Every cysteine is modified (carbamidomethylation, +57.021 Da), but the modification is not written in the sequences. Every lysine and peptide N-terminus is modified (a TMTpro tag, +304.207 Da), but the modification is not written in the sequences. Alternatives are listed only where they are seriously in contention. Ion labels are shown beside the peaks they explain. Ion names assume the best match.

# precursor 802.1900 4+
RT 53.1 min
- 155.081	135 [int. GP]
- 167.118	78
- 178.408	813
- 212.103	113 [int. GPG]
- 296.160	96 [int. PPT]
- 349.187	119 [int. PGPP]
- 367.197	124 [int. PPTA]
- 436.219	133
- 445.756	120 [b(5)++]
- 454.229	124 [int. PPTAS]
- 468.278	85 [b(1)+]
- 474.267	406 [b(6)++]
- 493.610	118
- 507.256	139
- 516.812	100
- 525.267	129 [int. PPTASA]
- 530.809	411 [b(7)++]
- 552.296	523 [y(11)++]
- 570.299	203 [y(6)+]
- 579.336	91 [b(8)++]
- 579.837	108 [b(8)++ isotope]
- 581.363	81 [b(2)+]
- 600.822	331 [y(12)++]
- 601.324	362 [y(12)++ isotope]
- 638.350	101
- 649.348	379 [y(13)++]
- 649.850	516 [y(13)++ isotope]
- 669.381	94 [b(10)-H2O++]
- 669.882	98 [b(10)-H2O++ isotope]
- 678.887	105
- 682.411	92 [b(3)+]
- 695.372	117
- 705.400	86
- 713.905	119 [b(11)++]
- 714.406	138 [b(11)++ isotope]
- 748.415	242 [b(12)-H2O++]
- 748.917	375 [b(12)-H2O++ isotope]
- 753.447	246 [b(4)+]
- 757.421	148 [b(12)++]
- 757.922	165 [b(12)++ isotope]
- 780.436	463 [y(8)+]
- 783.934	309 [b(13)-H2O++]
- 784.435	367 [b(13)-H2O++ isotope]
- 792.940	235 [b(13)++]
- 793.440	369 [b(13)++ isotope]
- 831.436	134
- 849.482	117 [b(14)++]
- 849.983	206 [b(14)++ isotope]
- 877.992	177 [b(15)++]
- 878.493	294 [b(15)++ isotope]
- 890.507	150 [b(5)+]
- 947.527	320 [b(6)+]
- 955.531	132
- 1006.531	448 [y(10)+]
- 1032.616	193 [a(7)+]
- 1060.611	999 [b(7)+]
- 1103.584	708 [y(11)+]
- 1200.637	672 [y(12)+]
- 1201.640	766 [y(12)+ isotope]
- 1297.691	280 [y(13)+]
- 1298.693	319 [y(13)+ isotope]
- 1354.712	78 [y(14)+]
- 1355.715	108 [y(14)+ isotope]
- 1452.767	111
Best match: YITAHGLPPTASALGPGPPPPEPLPGSGPR - 0.99
Formula: C141[13C]7H230N36[15N]2O41
Monoisotopic mass: 3204.7256 Da
Precursor error: +1.6 ppm
Intensity explained: 86%
Backbone bonds with an ion: 20 of 29
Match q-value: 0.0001
From protein: Vacuolar protein sorting-associated protein 72 homolog (VPS72, Q15906)
Protein positions: 326-355
Neutral mass: 3204.731 Da

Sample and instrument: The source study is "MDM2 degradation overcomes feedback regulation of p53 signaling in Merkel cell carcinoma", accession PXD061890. The biological source of the sample is Homo sapiens. The enzyme used for digestion was trypsin. Mass spectrometer Orbitrap Fusion Lumos, fragmentation HCD.